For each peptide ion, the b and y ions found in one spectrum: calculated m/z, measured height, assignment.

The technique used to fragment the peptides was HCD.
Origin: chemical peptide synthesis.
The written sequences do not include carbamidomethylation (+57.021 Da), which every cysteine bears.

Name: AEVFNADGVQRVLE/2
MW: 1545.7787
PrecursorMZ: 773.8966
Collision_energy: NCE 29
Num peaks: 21
148.0604 7 y1
201.0870 100 b2
261.1445 23 y2
300.1554 65 b3
447.2238 9 b4
516.3140 19 y4
561.2667 7 b5
594.2938 21 b11++
624.3226 7 y11++
632.3038 10 b6
644.3726 32 y5
743.4410 12 y6
800.4625 72 y7
903.4207 4 b9
915.4894 68 y8
986.5266 63 y9
1100.5695 75 y10
1187.5803 8 b11
1247.6378 54 y11
1286.6488 10 b12
1346.7063 13 y12

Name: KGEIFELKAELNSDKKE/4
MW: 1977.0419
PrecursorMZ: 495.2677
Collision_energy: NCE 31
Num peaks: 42
148.0604 62 y1
186.1237 5 b2
202.6288 24 y3++
276.1554 57 y2
303.6583 48 y5++
315.1663 19 b3
360.6798 19 y6++
387.8752 14 y10+++
404.2504 57 y3
417.2218 29 y7++
425.5699 76 y11+++
428.2504 86 b4
458.2539 10 b12+++
481.7431 14 y8++
487.2646 48 b13+++
508.7924 10 b9++
517.2617 100 y9++
517.6069 19 y13+++
519.2773 38 y4
555.3016 29 y14+++
573.3137 100 b10++
575.3188 43 b5
581.3091 90 y10++
598.3157 10 y15+++
606.3093 95 y5
611.0035 14 b16+++
617.3229 86 y16+++
629.8557 43 b11++
637.8512 48 y11++
686.8772 10 b12++
702.3724 52 y12++
704.3614 71 b6
720.3522 33 y6
775.9067 67 y13++
787.9067 10 b14++
817.4454 48 b7
832.4487 19 y14++
833.4363 19 y7
851.9542 10 b15++
945.5404 10 b8
962.4789 5 y8
1033.5160 14 y9

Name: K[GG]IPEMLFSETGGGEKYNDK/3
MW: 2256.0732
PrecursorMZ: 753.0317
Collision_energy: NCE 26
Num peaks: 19
147.1128 1 y1
356.2292 17 b2
534.7515 1 y10++
539.2460 1 y4
642.7888 1 y12++
667.3409 1 y5
716.3230 1 y13++
772.8650 1 y14++
826.4492 2 b6
838.3853 3 y15++
902.9066 1 y16++
910.4265 1 y8
951.4329 100 y17++
967.4479 3 y9
973.5176 1 b7
1007.9750 2 y18++
1068.4956 3 y10
1284.5702 3 y12
1431.6387 1 y13

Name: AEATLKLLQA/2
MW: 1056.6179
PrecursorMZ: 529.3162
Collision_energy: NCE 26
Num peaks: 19
201.0870 100 b2
218.1135 17 y2
272.1241 18 b3
331.1976 3 y3
373.1718 9 b4
420.7631 6 b8++
429.2764 6 y8++
444.2816 2 y4
484.7924 7 b9++
486.2558 6 b5
572.3766 16 y5
614.3508 2 b6
685.4607 19 y6
727.4349 19 b7
786.5084 28 y7
840.5189 43 b8
857.5455 66 y8
968.5775 5 b9
986.5881 1 y9

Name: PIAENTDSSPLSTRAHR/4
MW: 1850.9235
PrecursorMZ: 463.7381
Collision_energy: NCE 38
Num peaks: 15
175.1190 76 y1
211.1441 38 b2
282.1812 32 b3
312.1779 7 y2
313.1824 10 y8+++
364.2015 20 y6++
383.2150 8 y3
411.2238 25 b4
420.7436 27 y7++
469.2700 100 y8++
512.7859 26 y9++
525.2667 11 b5
556.3020 54 y10++
613.8154 11 y11++
640.3638 3 y5

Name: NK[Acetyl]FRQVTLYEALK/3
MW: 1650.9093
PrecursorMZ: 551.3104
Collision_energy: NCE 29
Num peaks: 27
147.1128 7 y1
260.1969 5 y2
285.1557 21 b2
294.6663 2 b4++
312.1736 2 y5++
331.2340 6 y3
358.6956 14 b5++
368.7156 2 y6++
408.2298 5 b6++
432.2242 4 b3
458.7536 6 b7++
460.2766 6 y4
515.2957 2 b8++
588.3253 4 b4
610.8535 11 y10++
623.3399 25 y5
661.3486 2 b10++
684.3877 100 y11++
716.3839 11 b5
736.4240 20 y6
769.4405 18 y12++
815.4523 7 b6
837.4716 27 y7
916.4999 3 b7
936.5400 3 y8
1029.5840 2 b8
1064.5986 2 y9

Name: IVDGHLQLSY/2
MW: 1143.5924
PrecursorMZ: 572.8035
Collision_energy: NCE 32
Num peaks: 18
182.0812 100 y1
213.1598 26 b2
269.1132 82 y2
328.1867 3 b3
382.2085 15 b7++
438.7505 2 b8++
482.2665 2 b9++
510.2558 2 y4
522.2671 34 b5
623.3399 2 y5
635.3511 33 b6
760.3988 4 y6
763.4097 91 b7
817.4203 3 y7
876.4938 33 b8
932.4472 25 y8
963.5258 11 b9
1031.5156 10 y9

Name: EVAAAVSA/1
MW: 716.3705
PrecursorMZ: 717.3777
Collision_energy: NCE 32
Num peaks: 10
177.0870 14 y2
229.1183 25 b2
276.1554 6 y3
300.1554 58 b3
347.1925 2 y4
371.1925 81 b4
418.2296 2 y5
442.2296 100 b5
541.2980 14 b6
628.3301 2 b7

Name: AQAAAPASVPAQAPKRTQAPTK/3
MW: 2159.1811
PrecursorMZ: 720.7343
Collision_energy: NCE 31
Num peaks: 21
147.1128 1 y1
200.1030 52 b2
271.1401 48 b3
342.1772 28 b4
345.2133 13 y3
413.2143 14 b5
416.2504 4 y4
697.3992 39 y13++
746.9333 5 y14++
790.4493 9 y15++
801.4577 2 y7
825.9680 6 y16++
874.4943 100 y17++
910.0129 19 y18++
945.5314 10 y19++
981.0500 16 y20++
1026.6055 7 y9
1097.6426 4 y10
1225.7012 2 y11
1296.7383 1 y12
1393.7910 25 y13

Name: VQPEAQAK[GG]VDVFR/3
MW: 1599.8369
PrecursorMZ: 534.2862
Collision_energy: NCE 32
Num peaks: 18
175.1190 11 y1
228.1343 47 b2
322.1874 11 y2
421.2558 23 y3
439.2481 2 y6++
474.7667 5 y7++
525.2667 1 b5
536.2827 36 y4
538.7960 2 y8++
574.3146 12 y9++
635.3511 45 y5
638.8359 3 y10++
687.3622 100 y11++
877.4890 24 y6
948.5261 40 y7
1076.5847 18 y8
1147.6218 32 y9
1276.6644 9 y10

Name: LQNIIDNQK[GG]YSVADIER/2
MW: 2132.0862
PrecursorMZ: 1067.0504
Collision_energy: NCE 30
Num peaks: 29
175.1190 20 y1
242.1499 64 b2
304.1616 15 y2
356.1928 100 b3
417.2456 47 y3
469.2769 50 b4
532.2725 22 y4
582.3610 9 b5
603.3097 52 y5
697.3879 6 b6
702.3781 19 y6
718.8600 2 y11++
776.3735 3 y12++
789.4101 63 y7
811.4308 3 b7
832.9155 8 y13++
889.4576 6 y14++
939.4894 6 b8
946.4791 10 y15++
952.4734 70 y8
1010.5084 16 y16++
1181.6273 4 b9
1194.6113 31 y9
1322.6699 17 y10
1436.7129 30 y11
1551.7397 49 y12
1664.8239 33 y13
1777.9080 5 y14
1891.9508 5 y15

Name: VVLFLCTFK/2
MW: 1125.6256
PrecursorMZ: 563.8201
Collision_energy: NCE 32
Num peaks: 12
147.1128 3 y1
199.1441 52 b2
294.1812 6 y2
312.2282 7 b3
395.2289 11 y3
408.2097 2 y6++
464.7517 2 y7++
555.2595 23 y4
668.3436 38 y5
815.4120 54 y6
928.4961 100 y7
1027.5645 10 y8

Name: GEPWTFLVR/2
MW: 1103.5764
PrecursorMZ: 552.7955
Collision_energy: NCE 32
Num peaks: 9
175.1190 8 y1
187.0713 11 b2
274.1874 3 y2
387.2714 6 y3
459.7634 100 y7++
534.3398 21 y4
635.3875 91 y5
821.4669 42 y6
918.5196 37 y7

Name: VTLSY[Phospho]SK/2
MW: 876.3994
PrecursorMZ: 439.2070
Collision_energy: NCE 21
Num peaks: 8
201.1234 42 b2
234.1448 1 y2
339.1489 9 y5++
389.6728 9 y6++
477.1745 5 y3
564.2065 34 y4
677.2906 100 y5
778.3383 37 y6